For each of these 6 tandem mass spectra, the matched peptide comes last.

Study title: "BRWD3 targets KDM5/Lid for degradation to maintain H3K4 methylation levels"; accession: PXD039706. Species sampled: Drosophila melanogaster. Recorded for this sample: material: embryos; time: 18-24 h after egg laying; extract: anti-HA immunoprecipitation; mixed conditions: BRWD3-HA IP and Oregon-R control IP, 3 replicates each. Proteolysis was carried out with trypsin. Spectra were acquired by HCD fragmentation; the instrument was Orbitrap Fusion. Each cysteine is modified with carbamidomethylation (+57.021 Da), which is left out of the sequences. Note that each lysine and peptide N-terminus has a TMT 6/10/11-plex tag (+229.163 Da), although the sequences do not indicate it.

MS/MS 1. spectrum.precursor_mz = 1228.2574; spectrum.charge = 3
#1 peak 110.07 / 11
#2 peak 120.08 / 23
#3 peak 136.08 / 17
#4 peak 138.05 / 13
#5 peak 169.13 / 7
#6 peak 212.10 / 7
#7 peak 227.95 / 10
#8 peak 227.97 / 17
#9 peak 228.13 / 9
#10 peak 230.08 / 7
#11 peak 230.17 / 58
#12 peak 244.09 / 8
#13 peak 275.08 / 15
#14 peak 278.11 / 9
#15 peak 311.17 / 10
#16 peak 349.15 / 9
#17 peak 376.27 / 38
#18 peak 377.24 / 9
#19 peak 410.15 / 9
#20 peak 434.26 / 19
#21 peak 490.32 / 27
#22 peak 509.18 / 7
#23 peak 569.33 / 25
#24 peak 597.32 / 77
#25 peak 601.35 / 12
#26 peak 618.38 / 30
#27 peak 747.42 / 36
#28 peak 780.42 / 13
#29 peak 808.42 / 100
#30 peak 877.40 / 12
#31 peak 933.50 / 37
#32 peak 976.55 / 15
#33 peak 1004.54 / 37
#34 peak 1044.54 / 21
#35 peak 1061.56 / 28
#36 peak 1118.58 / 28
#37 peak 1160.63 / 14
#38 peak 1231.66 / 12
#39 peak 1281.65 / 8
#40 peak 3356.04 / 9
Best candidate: FGYPNPVNYNDNELFCGGYAVQWEQNK at M+1
Assignment confidence: 0.99
Other contenders: -
Annotation: 120.08 = imm(F) | 136.08 = imm(Y) | 212.10 = internal PN | 228.13 = internal VQ | 230.08 = internal ND | 230.17 = cleaved tag | 244.09 = internal NE | 275.08 = internal CGG | 278.11 = internal NY | 311.17 = internal NPV | 349.15 = internal GGYA | 376.27 = y1 | 377.24 = b1 | 434.26 = b2 | 490.32 = y2 | 569.33 = a3 | 597.32 = b3 | 601.35 = y3-NH3 | 618.38 = y3 | 747.42 = y4 | 780.42 = a5 | 808.42 = b5 | 933.50 = y5 | 976.55 = a7 | 1004.54 = b7 | 1044.54 = y6-NH3 | 1061.56 = y6 | 1118.58 = b8 | 1160.63 = y7 | 1231.66 = y8 | 1281.65 = b9

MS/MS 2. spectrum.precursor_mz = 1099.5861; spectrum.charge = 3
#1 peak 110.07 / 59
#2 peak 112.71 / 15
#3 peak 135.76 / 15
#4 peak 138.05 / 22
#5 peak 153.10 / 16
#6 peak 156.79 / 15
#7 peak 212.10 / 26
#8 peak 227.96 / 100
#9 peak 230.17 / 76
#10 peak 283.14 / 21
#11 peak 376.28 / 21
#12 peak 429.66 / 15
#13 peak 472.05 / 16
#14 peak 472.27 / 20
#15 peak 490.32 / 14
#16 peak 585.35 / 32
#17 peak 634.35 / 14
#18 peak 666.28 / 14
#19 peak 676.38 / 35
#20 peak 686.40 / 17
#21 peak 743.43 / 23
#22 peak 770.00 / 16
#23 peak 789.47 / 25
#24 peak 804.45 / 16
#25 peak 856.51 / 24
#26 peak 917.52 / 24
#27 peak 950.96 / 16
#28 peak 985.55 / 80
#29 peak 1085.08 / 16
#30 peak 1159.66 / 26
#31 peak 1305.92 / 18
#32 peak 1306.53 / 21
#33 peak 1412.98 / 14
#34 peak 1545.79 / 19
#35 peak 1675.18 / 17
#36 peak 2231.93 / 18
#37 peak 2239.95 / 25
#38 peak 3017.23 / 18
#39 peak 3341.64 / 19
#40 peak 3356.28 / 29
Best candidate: NQLTGIEPNAFEGASHIQELQLGENK at M+1
Assignment confidence: 0.90
Other contenders: -
Annotation: 110.07 = imm(H) | 212.10 = internal PN | 230.17 = cleaved tag | 283.14 = internal PNA | 376.28 = y1 | 472.27 = b2 | 490.32 = y2 | 585.35 = b3 | 676.38 = y4 | 686.40 = b4 | 743.43 = b5 | 789.47 = y5 | 856.51 = b6 | 917.52 = y6 | 985.55 = b7 | 1159.66 = y8

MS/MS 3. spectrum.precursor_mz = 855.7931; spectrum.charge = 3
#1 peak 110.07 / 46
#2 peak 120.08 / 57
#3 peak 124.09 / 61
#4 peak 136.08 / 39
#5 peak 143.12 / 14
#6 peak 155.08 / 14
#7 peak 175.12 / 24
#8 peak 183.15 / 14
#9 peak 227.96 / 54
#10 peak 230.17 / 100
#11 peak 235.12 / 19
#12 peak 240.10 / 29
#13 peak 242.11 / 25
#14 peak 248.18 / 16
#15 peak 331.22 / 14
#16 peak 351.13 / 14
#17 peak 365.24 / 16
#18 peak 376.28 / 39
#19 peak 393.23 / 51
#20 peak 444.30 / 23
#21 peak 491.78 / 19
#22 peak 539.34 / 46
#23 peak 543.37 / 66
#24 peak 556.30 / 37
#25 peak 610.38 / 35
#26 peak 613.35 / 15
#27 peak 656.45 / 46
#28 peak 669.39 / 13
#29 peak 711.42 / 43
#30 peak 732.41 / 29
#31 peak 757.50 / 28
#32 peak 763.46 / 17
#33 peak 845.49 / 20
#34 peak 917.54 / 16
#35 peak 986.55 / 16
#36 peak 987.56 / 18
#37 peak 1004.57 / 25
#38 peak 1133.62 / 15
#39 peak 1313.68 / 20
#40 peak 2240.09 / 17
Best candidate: TIVITCSFTPGSCSLTAYK at M+1
Assignment confidence: 0.99
Other contenders: -
Annotation: 120.08 = imm(F) | 136.08 = imm(Y) | 155.08 = internal PG | 230.17 = cleaved tag | 242.11 = internal PGS | 331.22 = b1 | 376.28 = y1 | 444.30 = b2 | 539.34 = y2 | 543.37 = b3 | 610.38 = y3 | 656.45 = b4 | 711.42 = y4 | 757.50 = b5 | 917.54 = b6 | 986.55 = b7-H2O | 987.56 = b7-H2O isotope | 1004.57 = b7 | 1133.62 = b8-H2O

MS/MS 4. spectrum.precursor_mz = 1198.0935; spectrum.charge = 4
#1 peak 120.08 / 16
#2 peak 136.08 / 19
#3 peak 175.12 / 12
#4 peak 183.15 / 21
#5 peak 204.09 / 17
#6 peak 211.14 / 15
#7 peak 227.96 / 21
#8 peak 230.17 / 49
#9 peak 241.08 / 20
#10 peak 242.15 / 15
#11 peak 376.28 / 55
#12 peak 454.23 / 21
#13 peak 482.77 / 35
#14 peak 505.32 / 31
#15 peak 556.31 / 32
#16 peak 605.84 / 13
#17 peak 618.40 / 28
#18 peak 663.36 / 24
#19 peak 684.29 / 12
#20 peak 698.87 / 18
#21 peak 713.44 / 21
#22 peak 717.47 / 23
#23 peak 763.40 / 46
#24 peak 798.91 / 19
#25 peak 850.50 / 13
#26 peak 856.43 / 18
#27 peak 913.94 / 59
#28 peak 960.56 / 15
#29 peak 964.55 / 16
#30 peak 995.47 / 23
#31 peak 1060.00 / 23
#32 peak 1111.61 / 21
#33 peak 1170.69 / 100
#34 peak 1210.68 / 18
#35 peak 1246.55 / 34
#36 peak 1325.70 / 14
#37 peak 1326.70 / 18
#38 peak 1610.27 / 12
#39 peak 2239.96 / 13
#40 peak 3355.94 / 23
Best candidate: ILAGEHNFVDAEADDYEEEDLAELQEESNLPLNEVLEK at M+1
Assignment confidence: 0.95
Other contenders: -
Annotation: 120.08 = imm(F) | 136.08 = imm(Y) | 183.15 = internal LP-CO | 211.14 = internal LP | 230.17 = cleaved tag | 242.15 = internal LQ | 376.28 = y1 | 454.23 = internal PLNE | 482.77 = b7(2+) | 505.32 = y2 | 556.31 = b8(2+) | 605.84 = b9(2+) | 618.40 = y3 | 663.36 = b10(2+) | 698.87 = b11(2+) | 713.44 = b5 | 717.47 = y4 | 763.40 = b12(2+) | 798.91 = b13(2+) | 850.50 = b6 | 856.43 = b14(2+) | 913.94 = b15(2+) | 960.56 = y6 | 964.55 = b7 | 995.47 = b16(2+) | 1060.00 = b17(2+) | 1111.61 = b8 | 1170.69 = y8 | 1210.68 = b9 | 1246.55 = b20(2+) | 1325.70 = b10 | 1326.70 = b10 isotope

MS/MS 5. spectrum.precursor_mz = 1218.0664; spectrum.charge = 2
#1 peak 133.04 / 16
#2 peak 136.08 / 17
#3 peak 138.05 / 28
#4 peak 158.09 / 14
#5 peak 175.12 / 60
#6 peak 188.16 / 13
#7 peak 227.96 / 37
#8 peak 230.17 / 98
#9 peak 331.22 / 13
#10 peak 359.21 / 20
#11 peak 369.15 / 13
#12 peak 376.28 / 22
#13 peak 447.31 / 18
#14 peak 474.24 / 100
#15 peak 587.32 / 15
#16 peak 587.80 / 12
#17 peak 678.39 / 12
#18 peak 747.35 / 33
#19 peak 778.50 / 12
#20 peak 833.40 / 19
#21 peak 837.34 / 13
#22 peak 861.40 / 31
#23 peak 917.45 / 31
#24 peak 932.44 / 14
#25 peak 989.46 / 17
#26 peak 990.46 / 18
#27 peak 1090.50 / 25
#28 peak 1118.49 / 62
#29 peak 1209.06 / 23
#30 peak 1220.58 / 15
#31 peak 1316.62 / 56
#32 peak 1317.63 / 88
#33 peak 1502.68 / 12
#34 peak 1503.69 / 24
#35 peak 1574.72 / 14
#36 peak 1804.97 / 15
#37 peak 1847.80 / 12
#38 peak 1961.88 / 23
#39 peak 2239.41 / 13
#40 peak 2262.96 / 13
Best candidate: EDLCNAGEPSTNPSYFFTR at M+1
Assignment confidence: 0.99
Other contenders: -
Annotation: 133.04 = imm(C(cam)) | 136.08 = imm(Y) | 158.09 = y1-NH3 | 175.12 = y1 | 230.17 = cleaved tag | 331.22 = a1 | 359.21 = b1 | 474.24 = b2 | 587.32 = b3 | 747.35 = b4 | 833.40 = a5 | 861.40 = b5 | 917.45 = y7 | 932.44 = b6 | 989.46 = b7 | 990.46 = b7 isotope | 1090.50 = a8 | 1118.49 = b8 | 1209.06 = parent-NH3(2+) | 1316.62 = y11 | 1317.63 = y11 isotope | 1502.68 = y13 | 1503.69 = y13 isotope | 1847.80 = y16

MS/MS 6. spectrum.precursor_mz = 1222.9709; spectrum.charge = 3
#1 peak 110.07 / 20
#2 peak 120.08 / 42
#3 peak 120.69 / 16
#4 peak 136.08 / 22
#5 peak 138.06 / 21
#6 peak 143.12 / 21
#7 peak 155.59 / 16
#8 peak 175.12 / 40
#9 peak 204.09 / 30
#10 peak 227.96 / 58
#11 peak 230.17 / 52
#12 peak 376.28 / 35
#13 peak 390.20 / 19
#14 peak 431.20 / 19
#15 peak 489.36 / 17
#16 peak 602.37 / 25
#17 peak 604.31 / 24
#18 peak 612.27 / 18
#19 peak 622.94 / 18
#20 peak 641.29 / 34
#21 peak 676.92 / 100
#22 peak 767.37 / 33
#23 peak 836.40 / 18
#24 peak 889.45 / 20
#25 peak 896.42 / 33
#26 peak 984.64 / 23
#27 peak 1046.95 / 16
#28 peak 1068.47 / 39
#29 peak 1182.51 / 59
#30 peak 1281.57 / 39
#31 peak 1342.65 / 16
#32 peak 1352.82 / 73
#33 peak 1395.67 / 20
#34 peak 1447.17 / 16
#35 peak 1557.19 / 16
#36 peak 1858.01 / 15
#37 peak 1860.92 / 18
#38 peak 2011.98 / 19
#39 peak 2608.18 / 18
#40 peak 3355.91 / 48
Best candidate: SSEAYEGDNVIIFCEVVGDPKPEVVWLR at M+1
Assignment confidence: 0.90
Other contenders: -
Annotation: 120.08 = imm(F) | 136.08 = imm(Y) | 175.12 = y1 | 230.17 = cleaved tag | 604.31 = b4 | 676.92 = y9(2+) | 767.37 = b5 | 896.42 = b6 | 1068.47 = b8 | 1182.51 = b9 | 1281.57 = b10 | 1352.82 = y9